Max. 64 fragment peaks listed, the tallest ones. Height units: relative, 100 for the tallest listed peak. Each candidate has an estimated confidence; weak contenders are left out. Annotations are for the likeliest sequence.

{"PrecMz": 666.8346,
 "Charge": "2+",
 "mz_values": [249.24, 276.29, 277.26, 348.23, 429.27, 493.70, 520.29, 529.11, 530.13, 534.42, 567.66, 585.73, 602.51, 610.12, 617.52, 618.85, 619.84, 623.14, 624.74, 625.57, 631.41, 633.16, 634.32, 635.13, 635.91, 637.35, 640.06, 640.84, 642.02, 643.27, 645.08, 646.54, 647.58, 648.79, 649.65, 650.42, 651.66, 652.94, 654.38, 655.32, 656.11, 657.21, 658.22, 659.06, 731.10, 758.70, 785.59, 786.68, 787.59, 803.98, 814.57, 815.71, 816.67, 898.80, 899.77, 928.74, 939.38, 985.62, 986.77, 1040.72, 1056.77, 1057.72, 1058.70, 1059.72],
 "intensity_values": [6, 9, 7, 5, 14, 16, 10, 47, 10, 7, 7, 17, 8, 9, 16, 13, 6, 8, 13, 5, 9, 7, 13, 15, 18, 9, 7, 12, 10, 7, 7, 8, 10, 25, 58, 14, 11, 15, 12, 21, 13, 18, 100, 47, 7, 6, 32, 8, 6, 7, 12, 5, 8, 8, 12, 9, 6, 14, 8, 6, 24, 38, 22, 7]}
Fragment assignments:
- 276.29: y2
- 534.42: y4
- 785.59: y6
- 898.80: y7
- 985.62: y8
- 493.70: y8^2
- 1056.77: y9
- 529.11: y9^2
- 585.73: y10^2
- 348.23: b3
- 928.74: b8
- 1057.72: b9
- 654.38: y5-NH3
- 1040.72: b9-NH3
- 249.24: a2
- 658.22: precursor-H2O^2
- 786.68: y6 M+1
- 986.77: y8 M+1
- 1058.70: b9 M+1
Candidate peptides:
1. YLASLNHEETR, probability 0.90
Modified residues: none
Intensity explained: 41%
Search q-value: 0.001
Order not fixed by the main ion series: N6-H7, T10-R11

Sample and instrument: The biological material was derived from Selaginella moellendorffii. Co-fractionation mass spectrometry of a native protein extract from the spike moss Selaginella moellendorffii to discover conserved protein complexes. One extract from green tissue was separated by size exclusion chromatography and by a triple-column ion exchange series, and each fraction was analysed by LC-MS/MS. Experimental condition: run type: fraction series; material: green tissue; extract: native protein extract, size exclusion chromatography; fraction: SEC fraction 23. The digesting enzyme was trypsin. MS instrument: Orbitrap Fusion Lumos. Low-resolution MS/MS; allow 0.5 m/z on fragment masses.